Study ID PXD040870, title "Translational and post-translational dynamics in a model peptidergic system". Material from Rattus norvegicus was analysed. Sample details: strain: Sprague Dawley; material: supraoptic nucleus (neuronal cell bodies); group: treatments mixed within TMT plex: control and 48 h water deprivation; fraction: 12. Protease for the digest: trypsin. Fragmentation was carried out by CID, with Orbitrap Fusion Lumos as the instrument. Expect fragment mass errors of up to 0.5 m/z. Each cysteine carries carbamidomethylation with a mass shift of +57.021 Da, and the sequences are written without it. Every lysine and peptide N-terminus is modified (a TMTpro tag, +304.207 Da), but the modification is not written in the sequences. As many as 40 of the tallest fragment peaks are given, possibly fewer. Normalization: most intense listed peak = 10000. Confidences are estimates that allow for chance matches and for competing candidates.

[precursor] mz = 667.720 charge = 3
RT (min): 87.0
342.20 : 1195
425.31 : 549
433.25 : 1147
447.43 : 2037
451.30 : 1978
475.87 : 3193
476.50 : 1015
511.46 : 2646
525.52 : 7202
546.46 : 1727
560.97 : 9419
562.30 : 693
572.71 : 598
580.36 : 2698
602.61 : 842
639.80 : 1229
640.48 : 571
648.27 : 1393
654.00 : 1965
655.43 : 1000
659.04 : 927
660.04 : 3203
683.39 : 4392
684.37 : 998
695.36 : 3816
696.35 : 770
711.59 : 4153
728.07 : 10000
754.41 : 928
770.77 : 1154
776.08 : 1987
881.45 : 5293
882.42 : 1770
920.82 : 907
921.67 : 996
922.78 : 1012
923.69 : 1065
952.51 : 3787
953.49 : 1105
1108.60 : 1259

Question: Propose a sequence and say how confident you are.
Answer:
  LQHPLGVAWDEK: confident

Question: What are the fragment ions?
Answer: 451.30 [y1] | 580.36 [y2] | 695.36 [y3] | 881.45 [y4] | 952.51 [y5] | 1108.60 [y7] | 660.04 [y9^2] | 683.39 [b3] | 342.20 [b3^2] | 447.43 [b5^2] | 475.87 [b6^2] | 525.52 [b7^2] | 560.97 [b8^2] | 654.00 [b9^2] | 711.59 [b10^2] | 776.08 [b11^2] | 433.25 [y1-18] | 562.30 [y2-18] | 655.43 [a3] | 546.46 [b2 or y7-17^2] | 684.37 [b3 M+1] | 696.35 [y3 M+1] | 882.42 [y4 M+1] | 953.49 [y5 M+1]

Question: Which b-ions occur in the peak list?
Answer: b3, b5, b6, b7, b8, b9, b10 and b11.

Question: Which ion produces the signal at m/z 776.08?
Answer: The ion at m/z 776.08 is b11^2, corresponding to the first 11 residues (LQHPLGVAWDE), charge 2+.

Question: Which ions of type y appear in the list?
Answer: y1, y2, y3, y4, y5, y7 and y9.